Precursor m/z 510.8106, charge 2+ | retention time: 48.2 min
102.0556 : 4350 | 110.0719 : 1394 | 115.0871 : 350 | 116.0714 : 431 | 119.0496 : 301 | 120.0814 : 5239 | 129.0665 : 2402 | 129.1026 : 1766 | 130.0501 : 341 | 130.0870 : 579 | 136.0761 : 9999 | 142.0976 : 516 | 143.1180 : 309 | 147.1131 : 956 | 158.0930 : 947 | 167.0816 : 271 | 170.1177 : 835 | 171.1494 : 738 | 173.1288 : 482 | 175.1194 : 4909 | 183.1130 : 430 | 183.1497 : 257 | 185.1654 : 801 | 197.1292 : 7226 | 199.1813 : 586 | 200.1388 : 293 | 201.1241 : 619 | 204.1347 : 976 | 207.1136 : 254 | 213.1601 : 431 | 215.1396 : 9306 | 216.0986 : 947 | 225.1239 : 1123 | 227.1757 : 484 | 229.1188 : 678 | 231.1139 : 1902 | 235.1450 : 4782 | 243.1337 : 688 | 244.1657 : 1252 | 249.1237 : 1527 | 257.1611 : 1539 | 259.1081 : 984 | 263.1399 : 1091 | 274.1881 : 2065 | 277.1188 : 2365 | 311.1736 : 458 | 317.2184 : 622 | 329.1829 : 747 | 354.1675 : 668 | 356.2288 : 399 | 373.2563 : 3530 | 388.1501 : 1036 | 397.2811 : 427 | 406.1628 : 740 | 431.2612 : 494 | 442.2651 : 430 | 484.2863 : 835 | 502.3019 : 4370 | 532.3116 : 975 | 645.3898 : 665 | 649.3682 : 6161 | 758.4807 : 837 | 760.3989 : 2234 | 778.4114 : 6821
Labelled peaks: [(147.1131, "y1 +K"), (204.1347, "y2 +G"), (317.2184, "y3 +L"), (431.2612, "y4 +N"), (532.3116, "y5 +T"), (645.3898, "y6 +L"), (758.4807, "y7 +I"), (263.1399, "b2 +YV"), (129.1026, "y1-H2O"), (130.0870, "y1-NH3"), (235.1450, "a2"), (502.3019, "prec-NH3++"), (311.1736, "int(LTN-H2O)"), (329.1829, "int(LTN)"), (442.2651, "int(ILTN)"), (136.0761, "imm(Y)")]
Potential peptides:
1. YVILTNLGK: firm
Mods: none | Molecular formula: C48H81N11O13 | Theoretical neutral mass: 1019.6015 Da | Mass error: +5.0 ppm | Share of listed intensity explained: 27% | Bond coverage: 7 of 8 | Residues the ladder does not order: Y1-V2

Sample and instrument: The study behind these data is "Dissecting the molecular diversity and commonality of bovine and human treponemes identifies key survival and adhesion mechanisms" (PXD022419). Digestion: trypsin. The mass spectrometer was Q Exactive.